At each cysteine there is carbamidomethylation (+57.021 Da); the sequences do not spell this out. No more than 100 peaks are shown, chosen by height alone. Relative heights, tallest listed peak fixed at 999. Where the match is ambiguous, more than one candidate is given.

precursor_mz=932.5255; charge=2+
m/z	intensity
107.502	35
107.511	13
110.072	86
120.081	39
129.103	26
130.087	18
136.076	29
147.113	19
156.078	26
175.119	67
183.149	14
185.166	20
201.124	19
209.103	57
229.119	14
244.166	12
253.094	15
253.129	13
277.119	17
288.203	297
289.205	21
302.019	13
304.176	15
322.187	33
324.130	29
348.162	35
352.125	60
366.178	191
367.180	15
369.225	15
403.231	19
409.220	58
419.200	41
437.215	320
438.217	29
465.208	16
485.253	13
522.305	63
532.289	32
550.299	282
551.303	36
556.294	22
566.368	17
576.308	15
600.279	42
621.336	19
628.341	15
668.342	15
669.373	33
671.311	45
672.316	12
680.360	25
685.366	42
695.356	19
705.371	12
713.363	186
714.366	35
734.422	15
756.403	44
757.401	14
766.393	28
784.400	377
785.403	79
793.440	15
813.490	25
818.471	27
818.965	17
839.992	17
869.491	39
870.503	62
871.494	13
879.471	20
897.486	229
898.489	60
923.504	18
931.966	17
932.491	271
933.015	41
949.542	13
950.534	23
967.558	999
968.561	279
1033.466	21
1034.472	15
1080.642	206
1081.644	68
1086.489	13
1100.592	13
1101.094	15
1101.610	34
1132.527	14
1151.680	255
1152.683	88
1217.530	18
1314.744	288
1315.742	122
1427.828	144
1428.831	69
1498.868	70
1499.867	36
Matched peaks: {"175.12": "y1 +R", "288.20": "y2 +L", "403.23": "y3 +D", "813.49": "y7", "870.50": "y8 +G", "967.56": "y9 +P", "1080.64": "y10 +L", "1151.68": "y11 +A", "1314.74": "y12 +Y", "1427.83": "y13 +L", "1498.87": "y14 +A", "818.47": "y15(2+) +H", "229.12": "b2 +LD", "366.18": "b3 +H", "437.22": "b4 +A", "550.30": "b5 +L", "713.36": "b6 +Y", "784.40": "b7 +A", "897.49": "b8 +L", "949.54": "y9-H2O", "950.53": "y9-NH3", "419.20": "b4-H2O", "532.29": "b5-H2O", "695.36": "b6-H2O", "766.39": "b7-H2O", "879.47": "b8-H2O", "201.12": "a2", "409.22": "a4", "522.31": "a5", "685.37": "a6", "756.40": "a7", "869.49": "a8", "209.10": "int HA", "253.09": "int DH", "322.19": "int HAL", "324.13": "int DHA", "485.25": "int HALY", "110.07": "Imm-H", "136.08": "Imm-Y", "289.21": "y2 M+1", "367.18": "b3 M+1", "438.22": "b4 M+1", "551.30": "b5 M+1", "714.37": "b6 M+1", "757.40": "a7 M+1", "785.40": "b7 M+1", "898.49": "b8 M+1", "968.56": "y9 M+1", "1081.64": "y10 M+1", "1152.68": "y11 M+1", "1315.74": "y12 M+1", "1428.83": "y13 M+1", "1499.87": "y14 M+1"}
Assignment: LDHALYALPGPTIVDLR
Confidence: confident
Modifications: none
Monoisotopic mass: 1863.0254 Da
Mass error: +5.9 ppm
Matched intensity: 82%
Bond coverage: 12 of 16
Species: Homo sapiens

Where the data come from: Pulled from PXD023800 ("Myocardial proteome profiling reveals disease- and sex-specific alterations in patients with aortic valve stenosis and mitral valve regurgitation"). The specimen is from Homo sapiens. Conditions of this sample: run type: pooled QC; method: Q Exactive HF-X, label-free data-dependent acquisition, unfractionated. The protease here was trypsin. Fragmentation technique: HCD.